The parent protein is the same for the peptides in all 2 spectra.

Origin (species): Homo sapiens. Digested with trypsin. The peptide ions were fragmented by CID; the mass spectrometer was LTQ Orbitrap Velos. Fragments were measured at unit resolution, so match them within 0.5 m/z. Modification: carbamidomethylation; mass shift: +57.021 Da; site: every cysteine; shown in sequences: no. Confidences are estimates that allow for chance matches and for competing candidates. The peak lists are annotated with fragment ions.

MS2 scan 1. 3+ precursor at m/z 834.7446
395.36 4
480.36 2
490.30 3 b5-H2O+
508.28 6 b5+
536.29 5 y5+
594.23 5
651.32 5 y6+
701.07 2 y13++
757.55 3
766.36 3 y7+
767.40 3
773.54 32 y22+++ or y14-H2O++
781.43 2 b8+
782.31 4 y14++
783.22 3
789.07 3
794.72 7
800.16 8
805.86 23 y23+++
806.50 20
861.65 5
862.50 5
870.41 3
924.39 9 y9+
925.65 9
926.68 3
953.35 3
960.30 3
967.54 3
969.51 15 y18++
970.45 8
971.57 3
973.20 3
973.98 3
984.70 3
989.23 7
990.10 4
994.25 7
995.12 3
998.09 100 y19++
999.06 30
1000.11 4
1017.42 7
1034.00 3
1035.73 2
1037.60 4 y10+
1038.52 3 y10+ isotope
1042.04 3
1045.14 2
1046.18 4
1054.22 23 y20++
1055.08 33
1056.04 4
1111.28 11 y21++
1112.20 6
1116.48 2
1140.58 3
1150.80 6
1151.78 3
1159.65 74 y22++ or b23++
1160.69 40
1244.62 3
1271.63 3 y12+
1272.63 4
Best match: SPPLIGSESAYESFLSADDK[+8.0142]ASGR[+10.0083] [99%]

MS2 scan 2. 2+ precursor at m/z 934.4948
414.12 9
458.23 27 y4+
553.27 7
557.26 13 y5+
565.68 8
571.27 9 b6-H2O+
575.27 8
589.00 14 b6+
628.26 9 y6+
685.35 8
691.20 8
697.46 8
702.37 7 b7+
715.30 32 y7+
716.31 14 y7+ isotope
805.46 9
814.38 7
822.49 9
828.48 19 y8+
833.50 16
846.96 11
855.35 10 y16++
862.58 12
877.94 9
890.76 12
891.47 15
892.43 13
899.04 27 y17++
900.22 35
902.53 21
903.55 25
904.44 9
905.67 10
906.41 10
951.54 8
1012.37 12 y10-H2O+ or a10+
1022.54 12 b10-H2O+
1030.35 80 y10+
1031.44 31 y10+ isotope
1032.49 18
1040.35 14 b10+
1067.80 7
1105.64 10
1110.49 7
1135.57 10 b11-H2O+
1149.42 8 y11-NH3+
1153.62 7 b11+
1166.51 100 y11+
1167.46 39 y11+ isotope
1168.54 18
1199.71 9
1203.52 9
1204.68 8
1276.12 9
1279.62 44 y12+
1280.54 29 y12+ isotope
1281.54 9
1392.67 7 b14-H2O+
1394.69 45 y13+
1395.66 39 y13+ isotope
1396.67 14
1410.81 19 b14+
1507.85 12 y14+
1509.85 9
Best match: ASTTLDIK[+8.0142]DSISAVSSEK[+8.0142] [99%]

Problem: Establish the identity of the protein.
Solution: Microtubule-associated protein 1B (MAP1B, P46821).